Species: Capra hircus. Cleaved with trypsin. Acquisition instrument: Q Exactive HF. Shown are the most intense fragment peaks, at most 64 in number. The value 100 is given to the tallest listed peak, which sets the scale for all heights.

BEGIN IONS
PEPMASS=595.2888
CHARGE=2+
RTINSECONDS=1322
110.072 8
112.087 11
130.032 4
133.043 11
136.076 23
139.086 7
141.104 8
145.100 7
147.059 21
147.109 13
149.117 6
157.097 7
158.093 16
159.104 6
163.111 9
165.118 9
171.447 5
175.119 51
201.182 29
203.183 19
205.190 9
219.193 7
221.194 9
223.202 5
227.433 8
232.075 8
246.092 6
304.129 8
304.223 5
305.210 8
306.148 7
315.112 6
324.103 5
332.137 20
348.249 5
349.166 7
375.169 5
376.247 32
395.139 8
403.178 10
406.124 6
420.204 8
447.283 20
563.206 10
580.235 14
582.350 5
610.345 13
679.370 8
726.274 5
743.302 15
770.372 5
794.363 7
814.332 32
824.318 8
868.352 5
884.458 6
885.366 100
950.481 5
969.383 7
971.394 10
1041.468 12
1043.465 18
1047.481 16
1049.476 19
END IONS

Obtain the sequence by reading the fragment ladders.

Precursor at m/z 595.2888 and 2+, hence neutral mass 1188.563 Da.

Reading the y ions from the C-terminus, with water plus a proton (19.018) as the start:
y1 175.119: +156.101 = R
y 349.166: +174.047 = perhaps S + S
y 420.204: +71.038 = A
y 580.235: +160.031 = C(+57.02)
y 743.302: +163.067 = Y
y 814.332: +71.030 = A
Subtract the last y ion from the whole peptide (MH+): 375.24 = A with the terminal +304.21

In the b series, reading runs from the N-terminus and begins at a proton (1.007):
b1 376.247: +375.240 = A with the terminal +304.21
b2 447.283: +71.036 = A
b3 610.345: +163.062 = Y
b4 770.372: +160.027 = C(+57.02)
Remainder from the last b ion to MH+ minus water: 401.19 = unidentified residues

Partial sequence: (+304.21)-AAYC(+57.02)A[174.047]R.

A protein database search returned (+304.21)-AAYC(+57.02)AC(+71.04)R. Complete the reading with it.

- C(+71.04): calculated 174.046, observed 174.047
Total: 1188.569 Da calculated, 1188.563 Da from the precursor.

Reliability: high
Fragment annotation: 175.119: y1, 349.166: y2, 420.204: y3, 580.235: y4, 743.302: y5, 814.332: y6, 376.247: b1, 447.283: b2, 610.345: b3, 770.372: b4, 158.093: y1-17, 332.137: y2-17, 403.178: y3-17, 563.206: y4-17, 726.274: y5-17, 348.249: a1, 582.350: a3, 395.139: int(AYC(+57.02)), 406.124: int(C(+57.02)AC(+71.04)), 112.087: R-17 immonium, 133.043: C(cam) immonium, 136.076: Y immonium, 305.210: intact tag